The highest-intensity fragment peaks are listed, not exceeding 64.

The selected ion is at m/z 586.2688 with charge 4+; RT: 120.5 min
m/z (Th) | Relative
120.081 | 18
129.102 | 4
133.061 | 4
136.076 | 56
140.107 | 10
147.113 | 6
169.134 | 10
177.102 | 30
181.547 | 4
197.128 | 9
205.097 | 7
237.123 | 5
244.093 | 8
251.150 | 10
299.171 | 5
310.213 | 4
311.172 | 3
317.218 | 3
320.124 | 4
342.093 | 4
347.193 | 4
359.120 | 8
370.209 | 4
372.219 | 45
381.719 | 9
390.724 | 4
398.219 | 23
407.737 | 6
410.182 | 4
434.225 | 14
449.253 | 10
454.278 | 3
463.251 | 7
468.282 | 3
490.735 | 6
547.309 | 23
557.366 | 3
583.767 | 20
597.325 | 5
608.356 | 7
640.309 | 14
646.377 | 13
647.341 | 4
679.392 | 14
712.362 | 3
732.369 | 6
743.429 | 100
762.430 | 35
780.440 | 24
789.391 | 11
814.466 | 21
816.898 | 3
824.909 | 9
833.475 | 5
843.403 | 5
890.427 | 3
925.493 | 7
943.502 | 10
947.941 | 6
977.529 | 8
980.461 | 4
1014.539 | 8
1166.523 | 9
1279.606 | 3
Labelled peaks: y1 147.113; y3 317.218; y4 454.278; y6 712.362; y7 843.403; y8 980.461; y8++ 490.735; y10 1166.523; y10++ 583.767; y11 1279.606; y11++ 640.309; y12++ 732.369; y13++ 789.391; y14++ 824.909; y15++ 890.427; y16++ 947.941; b2 205.097; b3 320.124; y1-H2O 129.102; a2 177.102; internal DQD 359.120; internal ANK[Propionyl] 370.209; imm(F) 120.081
Peptide matches: {"GFDQDMANK[Propionyl]IGEHMEEHGIK": "90%"}
PTMs: propionylation on K9; Formula: C99H152N28O34S2; Theoretical neutral mass: 2341.0467 Da; Error: -0.3 ppm; Share of listed intensity explained: 25%; Bond coverage: 15 of 19; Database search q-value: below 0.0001; From protein: Thioredoxin reductase 1, cytoplasmic (TXNRD1, Q16881); Residues: 377-396; Species: Homo sapiens; Neutral mass: 2341.046 Da; Stretches of unproven order: G1-F2, G11-E12, G18-I19

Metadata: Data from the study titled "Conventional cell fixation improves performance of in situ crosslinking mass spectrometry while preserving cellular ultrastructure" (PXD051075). Species listed for the study: Escherichia coli and Homo sapiens. Sample conditions: strain: A549; material: cells; treatment: no fixation; dose: 1 mM labeling reagent; time: 30 min labeling; medium: Ham's F-12K with 10% FBS. Digestion of the proteins employed trypsin. Instrument and fragmentation method: Orbitrap Eclipse, HCD.